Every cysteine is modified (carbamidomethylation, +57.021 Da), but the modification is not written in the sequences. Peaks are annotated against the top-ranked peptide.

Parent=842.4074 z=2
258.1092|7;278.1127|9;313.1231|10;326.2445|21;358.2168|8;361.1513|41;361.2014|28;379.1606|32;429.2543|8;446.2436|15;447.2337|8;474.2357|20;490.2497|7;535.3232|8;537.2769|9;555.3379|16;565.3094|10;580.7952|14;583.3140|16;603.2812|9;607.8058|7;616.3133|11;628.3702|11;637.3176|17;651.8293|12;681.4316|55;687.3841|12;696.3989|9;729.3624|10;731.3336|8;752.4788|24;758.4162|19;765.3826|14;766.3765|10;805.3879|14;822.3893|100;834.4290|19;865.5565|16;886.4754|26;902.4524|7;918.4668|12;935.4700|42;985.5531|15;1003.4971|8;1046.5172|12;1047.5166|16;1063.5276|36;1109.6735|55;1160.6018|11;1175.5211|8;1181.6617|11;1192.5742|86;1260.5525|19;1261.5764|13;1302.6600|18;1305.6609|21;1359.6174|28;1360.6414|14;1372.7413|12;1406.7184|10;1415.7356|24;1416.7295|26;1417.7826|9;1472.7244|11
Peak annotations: 822.39 is y6, 1192.57 is y9, 935.47 is y7, 361.15 is b4-H2O, 1063.53 is y8, 379.16 is b4, 361.20 is y2, 1305.66 is y10, 474.24 is b5-H2O, 637.32 is y4, 1047.52 is b10, 446.24 is internal LGQF, 805.39 is y13-NH3^2, 765.38 is y5, 1046.52 is y8-NH3, 1406.72 is y11, 603.28 is b6-H2O, 278.11 is b3, 731.33 is b7-H2O, 258.11 is internal EQ, 490.25 is y3
Top candidate: GGYTIEQLGQFEWR (confidence 0.99)
Formula: C77H110N20O23
Theoretical neutral mass: 1682.8053 Da
Explained intensity: 45%
Bond coverage: 10 of 13
From protein: DUF1521 domain-containing protein (MXAN_2458, Q1D9J5)
Position in protein: 112-125
Observed mass: 1682.800 Da
Cleavage: one end was not made by the enzyme
Stretches of unproven order: G1-Y3, W13-R14

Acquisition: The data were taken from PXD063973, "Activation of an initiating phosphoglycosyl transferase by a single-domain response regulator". The sample under study is from Myxococcus xanthus DK 1622. Proteolytic enzyme: trypsin. Acquired on Orbitrap Exploris 480 with HCD.